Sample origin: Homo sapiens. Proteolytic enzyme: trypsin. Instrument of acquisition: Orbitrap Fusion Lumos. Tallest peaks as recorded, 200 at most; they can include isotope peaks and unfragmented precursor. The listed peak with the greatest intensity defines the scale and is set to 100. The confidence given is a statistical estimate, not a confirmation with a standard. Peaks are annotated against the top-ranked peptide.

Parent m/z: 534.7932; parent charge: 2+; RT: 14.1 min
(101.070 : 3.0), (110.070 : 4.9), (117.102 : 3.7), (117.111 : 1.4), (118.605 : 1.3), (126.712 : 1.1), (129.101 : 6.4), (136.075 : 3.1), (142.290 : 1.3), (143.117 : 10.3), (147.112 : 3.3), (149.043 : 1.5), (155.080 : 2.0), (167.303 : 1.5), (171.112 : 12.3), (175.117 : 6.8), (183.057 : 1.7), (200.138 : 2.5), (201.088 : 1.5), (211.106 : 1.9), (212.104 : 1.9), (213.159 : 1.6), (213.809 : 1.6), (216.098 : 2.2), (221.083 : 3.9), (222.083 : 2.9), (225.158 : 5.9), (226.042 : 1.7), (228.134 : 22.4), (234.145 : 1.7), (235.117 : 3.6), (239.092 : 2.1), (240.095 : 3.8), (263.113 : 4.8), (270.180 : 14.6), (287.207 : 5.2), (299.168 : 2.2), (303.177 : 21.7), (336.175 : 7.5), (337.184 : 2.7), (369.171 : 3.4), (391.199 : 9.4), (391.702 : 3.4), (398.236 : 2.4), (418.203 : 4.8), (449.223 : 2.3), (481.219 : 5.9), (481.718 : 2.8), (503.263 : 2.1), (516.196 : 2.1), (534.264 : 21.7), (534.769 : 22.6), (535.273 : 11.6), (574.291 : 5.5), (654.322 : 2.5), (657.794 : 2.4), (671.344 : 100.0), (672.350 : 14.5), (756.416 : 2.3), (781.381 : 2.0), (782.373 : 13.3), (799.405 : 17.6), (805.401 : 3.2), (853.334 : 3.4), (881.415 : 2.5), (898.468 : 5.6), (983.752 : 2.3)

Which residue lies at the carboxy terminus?
Arginine, written R.

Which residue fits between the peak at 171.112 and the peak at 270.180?
The spacing of 99.068 matches valine (V), whose residue mass is 99.068.

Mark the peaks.
175.117 -> y1 +R, 303.177 -> y2 +Q, 418.203 -> y3 +D, 574.291 -> y5 +GV, 671.344 -> y6 +P, 336.175 -> y6++, 799.405 -> y7 +Q, 898.468 -> y8 +V, 171.112 -> b2 +GL, 270.180 -> b3 +V, 398.236 -> b4 +Q, 654.322 -> y6-NH3, 782.373 -> y7-NH3, 391.199 -> y7-H2O++, 143.117 -> a2, 155.080 -> int(PG), 200.138 -> int(VQ-CO), 213.159 -> int(LV), 228.134 -> int(VQ), 101.070 -> immonium Q, 391.702 -> y7-H2O++ isotope, 672.350 -> y6 isotope

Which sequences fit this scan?
GLVQPGVDQR - very high

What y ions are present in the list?
y1, y2, y3, y5, y6, y7 and y8.

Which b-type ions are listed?
b2, b3 and b4.

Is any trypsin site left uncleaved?
Missed sites: 0.